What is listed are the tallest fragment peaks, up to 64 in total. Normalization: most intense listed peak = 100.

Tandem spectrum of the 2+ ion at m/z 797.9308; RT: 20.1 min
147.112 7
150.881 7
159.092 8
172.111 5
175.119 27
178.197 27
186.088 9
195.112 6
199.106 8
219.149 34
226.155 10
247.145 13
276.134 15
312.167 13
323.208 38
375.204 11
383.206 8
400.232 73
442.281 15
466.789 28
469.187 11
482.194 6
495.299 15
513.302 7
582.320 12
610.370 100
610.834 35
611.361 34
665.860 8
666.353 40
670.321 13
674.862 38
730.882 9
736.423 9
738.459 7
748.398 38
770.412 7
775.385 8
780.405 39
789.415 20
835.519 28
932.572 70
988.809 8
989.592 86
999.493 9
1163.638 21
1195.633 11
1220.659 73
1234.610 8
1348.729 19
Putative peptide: VFQGC[+71.0371]GPPKPLPAGR
Certainty: 0.90
PTMs: propionamide on C5; Elemental formula: C72H115N21O18S; Explained intensity: 77%; Bond coverage: 11 of 14; Source protein: Glypican-4 (GPC4, O75487); Protein positions: 337-351; Measured neutral mass: 1593.847 Da; Order not shown by the fragments: P10-L11, P12-G14
Peaks accounted for:
147.112 7 none
150.881 7 none
159.092 8 none
172.111 5 none
175.119 27 y1
178.197 27 none
186.088 9 int QG
195.112 6 int PP
199.106 8 none
219.149 34 a2
226.155 10 int PK
247.145 13 b2
276.134 15 int FQ
312.167 13 none
323.208 38 int PPK
375.204 11 b3
383.206 8 y4-NH3
400.232 73 y4
442.281 15 none
466.789 28 y9 2+
469.187 11 none
482.194 6 none
495.299 15 y10 2+
513.302 7 none
582.320 12 y11 2+
610.370 100 y6
610.834 35 y12 2+
611.361 34 none
665.860 8 none
666.353 40 y13-NH3 2+
670.321 13 none
674.862 38 y13 2+
730.882 9 none
736.423 9 none
738.459 7 y7
748.398 38 y14 2+
770.412 7 none
775.385 8 none
780.405 39 none
789.415 20 parent-NH3 2+
835.519 28 y8
932.572 70 y9
988.809 8 none
989.592 86 y10
999.493 9 none
1163.638 21 y11
1195.633 11 b11
1220.659 73 y12
1234.610 8 none
1348.729 19 y13

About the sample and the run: Species sampled: Homo sapiens. Enzymatic digestion was performed using trypsin. Instrument = Orbitrap Fusion Lumos; fragmentation = HCD.